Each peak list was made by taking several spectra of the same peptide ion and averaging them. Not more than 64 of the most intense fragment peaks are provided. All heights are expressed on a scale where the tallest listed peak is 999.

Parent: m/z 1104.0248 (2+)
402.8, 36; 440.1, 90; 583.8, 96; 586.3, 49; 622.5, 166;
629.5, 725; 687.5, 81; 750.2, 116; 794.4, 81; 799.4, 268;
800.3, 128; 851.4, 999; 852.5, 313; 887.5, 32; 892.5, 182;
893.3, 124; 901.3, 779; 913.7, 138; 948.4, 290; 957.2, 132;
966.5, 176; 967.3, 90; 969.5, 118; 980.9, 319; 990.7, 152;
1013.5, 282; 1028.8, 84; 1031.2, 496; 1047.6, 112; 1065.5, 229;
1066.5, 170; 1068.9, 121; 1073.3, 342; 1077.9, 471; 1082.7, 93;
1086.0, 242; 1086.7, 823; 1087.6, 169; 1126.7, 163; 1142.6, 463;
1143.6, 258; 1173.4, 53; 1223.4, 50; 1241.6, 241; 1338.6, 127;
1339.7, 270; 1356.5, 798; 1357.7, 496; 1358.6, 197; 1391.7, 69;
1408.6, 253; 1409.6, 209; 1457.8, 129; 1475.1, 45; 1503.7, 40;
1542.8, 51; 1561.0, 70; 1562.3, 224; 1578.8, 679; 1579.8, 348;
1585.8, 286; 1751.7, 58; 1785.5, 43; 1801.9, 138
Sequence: KVQTGDGINNDVDTKTDGTTQ
Reliability: high
Modified residues: none; Formula: C88H147N27O39; Monoisotopic mass: 2206.0349 Da; Share of listed intensity explained: 59%; Species: Escherichia coli
Marked peaks: 440.1 b4-NH3; 629.5 b6; 799.4 b8; 800.3 b8 iso1; 851.4 y8; 852.5 y8 iso1; 948.4 y9-H2O; 966.5 y9; 990.7 y19 2+; 1031.2 b20 2+ or y20-H2O 2+; 1065.5 y10; 1066.5 y10 iso1; 1142.6 b11; 1143.6 b11 iso1; 1241.6 b12; 1338.6 b13-H2O; 1339.7 b13-NH3; 1356.5 b13; 1357.7 b13 iso1; 1391.7 y13-NH3; 1408.6 y13; 1409.6 y13 iso1; 1457.8 b14; 1503.7 y14-H2O; 1578.8 y15; 1579.8 y15 iso1; 1585.8 b15; 1801.9 b17

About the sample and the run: organism=Escherichia coli. Precursors were fragmented using CID. Fragment tolerance: 0.5 m/z.